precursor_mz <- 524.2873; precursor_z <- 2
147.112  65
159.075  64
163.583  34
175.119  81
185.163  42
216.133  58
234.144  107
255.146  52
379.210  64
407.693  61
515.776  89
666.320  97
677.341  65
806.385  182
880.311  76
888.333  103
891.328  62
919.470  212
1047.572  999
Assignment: KLENDTISK (0.85) / another sequence or form (0.15)
Modified residues: none
Chemical formula: C44H78N12O17
Calculated mass: 1046.5608 Da
Share of listed intensity explained: 31%
Bonds covered: 5 of 8
Order not fixed by the main ion series: N4-I7
Ions assigned: 147.112 [y1+], 234.144 [y2+], 677.341 [y6+], 806.385 [y7+], 919.470 [y8+], 216.133 [y2-H2O+], 515.776 [parent-NH3++]

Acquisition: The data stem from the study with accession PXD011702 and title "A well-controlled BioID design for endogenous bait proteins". Taxon: Homo sapiens. Recorded for this sample: strain: HCT116; material: cells; treatment: doxorubicin and biotin; dose: doxorubicin 1 µM; biotin 50 µM; time: 24 h; medium: McCoy's 5A with dialyzed FBS; extract: streptavidin enrichment of biotinylated proteins. Peptides were generated by digestion with trypsin. Instrument: Q Exactive. The peak lists were processed by MaxQuant, which moves fragments of known charge to their 1+ m/z.